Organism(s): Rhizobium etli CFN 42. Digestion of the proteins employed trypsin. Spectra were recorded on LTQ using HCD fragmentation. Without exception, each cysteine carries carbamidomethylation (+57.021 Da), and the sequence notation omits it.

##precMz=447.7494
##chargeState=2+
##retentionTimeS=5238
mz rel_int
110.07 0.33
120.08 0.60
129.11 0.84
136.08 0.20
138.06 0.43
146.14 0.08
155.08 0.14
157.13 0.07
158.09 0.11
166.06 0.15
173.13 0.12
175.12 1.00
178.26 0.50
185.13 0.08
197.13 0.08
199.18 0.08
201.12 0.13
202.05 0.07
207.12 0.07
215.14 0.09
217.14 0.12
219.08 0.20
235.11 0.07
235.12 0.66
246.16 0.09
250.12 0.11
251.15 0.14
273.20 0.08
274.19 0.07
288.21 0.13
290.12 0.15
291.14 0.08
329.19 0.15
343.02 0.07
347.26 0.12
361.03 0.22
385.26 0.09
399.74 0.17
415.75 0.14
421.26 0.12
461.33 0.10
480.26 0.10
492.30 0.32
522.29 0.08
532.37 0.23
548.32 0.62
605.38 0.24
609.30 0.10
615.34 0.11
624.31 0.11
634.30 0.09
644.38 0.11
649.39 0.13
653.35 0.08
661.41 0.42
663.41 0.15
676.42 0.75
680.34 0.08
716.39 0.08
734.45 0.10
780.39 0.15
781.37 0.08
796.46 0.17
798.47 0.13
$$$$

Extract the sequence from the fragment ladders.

The precursor has m/z 447.7494 and charge 2+, which gives a neutral mass of 893.484 Da.

y ladder, read from the C-terminal end, beginning with water plus a proton (19.018):
y1 175.12: +156.10 = R
y2 274.19: +99.07 = V
y3 421.26: +147.07 = F
y4 492.30: +71.04 = A
y5 605.38: +113.08 = L/I
y6 676.42: +71.04 = A
From the last y ion to the intact peptide (MH+): 218.07 = possibly A + M(+15.99), or M + S (order not shown)

With a proton (1.007) as the starting point, the b ladder from the N-terminus reads:
b2 219.08: +218.07 = possibly A + M(+15.99), or M + S (order not shown)
b3 290.12: +71.04 = A

Result: [gap 218.07]ALAFVR, incomplete where a mass is shown. L stands for leucine or isoleucine, which have the same mass.

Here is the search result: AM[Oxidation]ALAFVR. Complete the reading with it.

218.07: AM[Oxidation], 218.073 by calculation
Its calculated mass is 893.479 Da, and the precursor gives 893.484.

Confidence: almost certain, 99%
Annotated peaks: 175.12 (y(1)); 274.19 (y(2)); 421.26 (y(3)); 492.30 (y(4)); 605.38 (y(5)); 676.42 (y(6)); 219.08 (b(2)); 290.12 (b(3)); 158.09 (y(1)-NH3); 155.08 (b(2)-CH4SO); 415.75 (prec-CH4SO++); 120.08 (immonium F)